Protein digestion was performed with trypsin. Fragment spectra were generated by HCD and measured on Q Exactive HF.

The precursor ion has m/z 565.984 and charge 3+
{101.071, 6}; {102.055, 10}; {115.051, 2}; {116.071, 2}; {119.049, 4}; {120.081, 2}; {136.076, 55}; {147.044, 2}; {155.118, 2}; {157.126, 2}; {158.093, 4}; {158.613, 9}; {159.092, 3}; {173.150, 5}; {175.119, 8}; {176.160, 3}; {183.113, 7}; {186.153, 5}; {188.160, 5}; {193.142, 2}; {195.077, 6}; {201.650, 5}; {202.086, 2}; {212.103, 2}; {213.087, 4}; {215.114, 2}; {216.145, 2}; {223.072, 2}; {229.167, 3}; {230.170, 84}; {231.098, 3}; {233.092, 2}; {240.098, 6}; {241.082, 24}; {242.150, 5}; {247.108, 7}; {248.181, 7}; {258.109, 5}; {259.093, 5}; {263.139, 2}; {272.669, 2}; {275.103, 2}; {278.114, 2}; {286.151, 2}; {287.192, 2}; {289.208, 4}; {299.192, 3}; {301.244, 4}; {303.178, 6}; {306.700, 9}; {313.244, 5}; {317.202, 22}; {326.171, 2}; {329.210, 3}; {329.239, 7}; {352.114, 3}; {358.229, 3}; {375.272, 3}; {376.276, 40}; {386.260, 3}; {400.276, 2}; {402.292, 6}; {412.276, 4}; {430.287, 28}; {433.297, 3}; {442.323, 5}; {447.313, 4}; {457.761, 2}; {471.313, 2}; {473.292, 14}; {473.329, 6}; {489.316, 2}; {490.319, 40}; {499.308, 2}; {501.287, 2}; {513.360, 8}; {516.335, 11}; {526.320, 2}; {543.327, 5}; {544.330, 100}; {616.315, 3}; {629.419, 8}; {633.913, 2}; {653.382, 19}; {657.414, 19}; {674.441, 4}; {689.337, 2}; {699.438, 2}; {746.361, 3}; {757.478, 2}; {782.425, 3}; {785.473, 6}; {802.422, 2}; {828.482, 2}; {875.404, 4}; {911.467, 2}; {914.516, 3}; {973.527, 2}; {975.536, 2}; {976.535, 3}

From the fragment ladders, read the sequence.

The precursor at m/z 565.984, charge 3+, has a neutral mass of 1694.930 Da.

For the y series, read from the C-terminus and start from water plus a proton (19.018):
y1 376.276: +357.258 = K(+229.16)
y2 490.319: +114.043 = N
y3 653.382: +163.063 = Y
y4 782.425: +129.043 = E
y5 911.467: +129.042 = E
The whole peptide (MH+) lies 784.47 above the last y ion, matching residues not identified by this step

Reading the b ions from the N-terminus, with a proton (1.007) as the start:
b1 317.202: +316.195 = S with the terminal +229.16
b2 430.287: +113.085 = L/I
b3 544.330: +114.043 = N
b4 657.414: +113.084 = L/I
b5 785.473: +128.059 = Q
b6 914.516: +129.043 = E

The peptide matched here is (tmt)-SLNLQEEYNK(tmt); its mass is calculated as 1694.924 Da. Note that the steps do not separate L from I.

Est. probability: 99%
Peak assignments:
- 376.276: y1
- 490.319: y2
- 653.382: y3
- 782.425: y4
- 911.467: y5
- 317.202: b1
- 430.287: b2
- 544.330: b3
- 657.414: b4
- 785.473: b5
- 914.516: b6
- 473.292: y2-NH3
- 412.276: b2-H2O
- 526.320: b3-H2O
- 289.208: a1
- 402.292: a2
- 516.335: a3
- 629.419: a4
- 757.478: a5
- 231.098: EE-CO internal
- 240.098: QE-H2O internal
- 241.082: EE-H2O internal
- 242.150: LQ internal
- 258.109: QE internal
- 259.093: EE internal
- 278.114: YN internal
- 101.071: imm. Q
- 102.055: imm. E
- 136.076: imm. Y
- 230.170: tag ion
Likely also present: (tmt)-VLAWEAGR (2+), giving y1 175.119, y3 303.178, b2 442.323, b3 513.360, y6 689.337, b4 699.438, y7 802.422, b5 828.482